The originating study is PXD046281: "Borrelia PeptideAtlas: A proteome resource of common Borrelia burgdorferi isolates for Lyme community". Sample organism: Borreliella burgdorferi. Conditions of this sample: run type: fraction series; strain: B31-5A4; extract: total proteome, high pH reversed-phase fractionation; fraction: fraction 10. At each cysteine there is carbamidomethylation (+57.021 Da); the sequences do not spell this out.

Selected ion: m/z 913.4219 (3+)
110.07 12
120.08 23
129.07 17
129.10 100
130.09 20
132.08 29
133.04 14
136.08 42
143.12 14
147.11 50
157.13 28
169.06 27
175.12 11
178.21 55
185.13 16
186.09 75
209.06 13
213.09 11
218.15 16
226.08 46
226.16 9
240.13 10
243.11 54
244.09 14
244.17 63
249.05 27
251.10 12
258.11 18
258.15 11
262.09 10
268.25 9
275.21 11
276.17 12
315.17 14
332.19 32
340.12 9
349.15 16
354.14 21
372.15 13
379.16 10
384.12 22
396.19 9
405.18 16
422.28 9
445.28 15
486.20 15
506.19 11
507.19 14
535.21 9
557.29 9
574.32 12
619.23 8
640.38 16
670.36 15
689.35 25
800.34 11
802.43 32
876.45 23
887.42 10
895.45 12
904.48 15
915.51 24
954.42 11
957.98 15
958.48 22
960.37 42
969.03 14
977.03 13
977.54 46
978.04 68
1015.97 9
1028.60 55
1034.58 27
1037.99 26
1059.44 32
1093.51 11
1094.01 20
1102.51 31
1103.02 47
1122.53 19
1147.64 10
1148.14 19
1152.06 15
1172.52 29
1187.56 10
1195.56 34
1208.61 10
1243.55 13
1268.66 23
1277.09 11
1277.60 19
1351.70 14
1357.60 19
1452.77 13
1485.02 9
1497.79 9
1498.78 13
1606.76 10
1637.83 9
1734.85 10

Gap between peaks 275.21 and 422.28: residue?
Subtraction gives 147.07, which matches the residue mass of phenylalanine (F) (147.07).

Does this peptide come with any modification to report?
Negative.

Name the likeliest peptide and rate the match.
GQYSVECYNNANENALRDFAFKK (confidence 90%)

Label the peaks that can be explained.
120.08: immonium F, 129.10: y1-H2O, 130.09: y1-NH3, 133.04: immonium C(cam), 136.08: immonium Y, 147.11: y1, 169.06: b2-NH3, 186.09: b2, 275.21: y2, 349.15: b3, 379.16: int. QYS, 422.28: y3, 640.38: y5, 876.45: y15++, 957.98: y16++, 958.48: y16++ iso1, 1037.99: y17++, 1093.51: y18-H2O++, 1094.01: y18-NH3++, 1102.51: y18++, 1103.02: y18++ iso1, 1152.06: y19++, 1195.56: y20++, 1277.09: y21++, 1277.60: y21++ iso1, 1452.77: y12, 1637.83: y14, 1734.85: y15-NH3